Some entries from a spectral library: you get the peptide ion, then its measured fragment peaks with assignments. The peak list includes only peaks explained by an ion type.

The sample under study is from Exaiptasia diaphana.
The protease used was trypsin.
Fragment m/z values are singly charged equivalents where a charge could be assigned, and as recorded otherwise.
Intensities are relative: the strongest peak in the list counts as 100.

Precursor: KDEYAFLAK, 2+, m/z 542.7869
> 120.081   3 imm F
> 129.102   27 y1-H2O
> 130.086   6 y1-NH3
> 136.076   3 imm Y
> 147.113   16 y1
> 201.123   4 y2-NH3
> 218.150   11 y2
> 226.119   4 b2-H2O
> 227.102   5 b2-NH3
> 244.129   15 b2
> 331.234   5 y3
> 478.303   4 y4
> 607.273   3 b5
> 712.400   7 y6
> 754.337   8 b6
> 841.444   15 y7
> 867.422   8 b7
> 938.462   9 b8
> 956.472   37 y8
> 1084.566   100 prec
Match probability: 0.99

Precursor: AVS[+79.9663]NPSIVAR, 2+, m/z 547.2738
> 143.118   28 a2
> 171.113   17 b2
> 175.119   4 y1
> 246.156   6 y2
> 345.224   10 y3
> 354.177   15 b4-H3PO4
> 413.231   5 y8-H3PO4^2
> 462.771   15 y9-H3PO4^2
> 545.341   8 y5
> 642.393   100 y6
> 756.432   11 y7
> 825.459   27 y8-H3PO4
> 923.432   20 y8
Match probability: 0.99

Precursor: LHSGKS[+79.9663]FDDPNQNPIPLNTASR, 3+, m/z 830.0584
> 183.149   6 internal PI-CO
> 211.144   2 internal PI
> 212.103   3 internal PN
> 223.155   1 a2
> 251.150   9 b2
> 338.181   1 b3
> 340.161   3 internal PNQ
> 454.204   4 internal PNQN
> 523.299   1 b5
> 548.279   2 y5
> 590.772   1 b11-H3PO4^2
> 695.284   1 b12-NH3^2
> 711.381   3 y13^2
> 758.415   100 y7
> 760.349   2 b14-H3PO4^2
> 871.500   4 y8
> 952.397   1 b8
> 968.551   70 y9
> 969.440   10 b9-H3PO4
> 1067.415   14 b9
> 1082.595   15 y10
> 1308.599   4 b12-H3PO4
> 1422.634   11 b13-H3PO4
> 1600.644   3 b14-NH3
> 1617.671   6 b14
> 1632.779   6 b15-H3PO4
> 1730.754   8 b15
Match probability: 0.98

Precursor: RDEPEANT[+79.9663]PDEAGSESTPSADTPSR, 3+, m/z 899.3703
> 272.135   2 b2
> 342.128   3 internal DEP
> 359.203   6 y3
> 401.178   7 b3
> 460.251   11 y4
> 554.240   4 b10-H3PO4^2
> 575.275   4 y5
> 610.247   3 b5-NH3
> 627.275   6 b5
> 698.312   5 b6
> 703.278   3 b12^2
> 731.781   2 b13^2
> 733.348   5 y7
> 812.350   13 b7
> 830.400   100 y8
> 834.348   5 b16-H3PO4^2
> 874.331   3 b16-H2O^2
> 893.893   3 y18-H3PO4^2
> 895.392   24 b8-H3PO4
> 931.449   8 y9
> 933.868   3 b17^2
> 1018.482   29 y10
> 1147.531   4 y11
> 1205.436   4 b10
> 1234.556   8 y12
> 1236.514   5 b11-H3PO4
> 1291.568   14 y13
> 1307.556   8 b12-H3PO4
> 1334.494   5 b11
> 1362.640   5 y14
> 1405.520   10 b12
Match probability: 0.99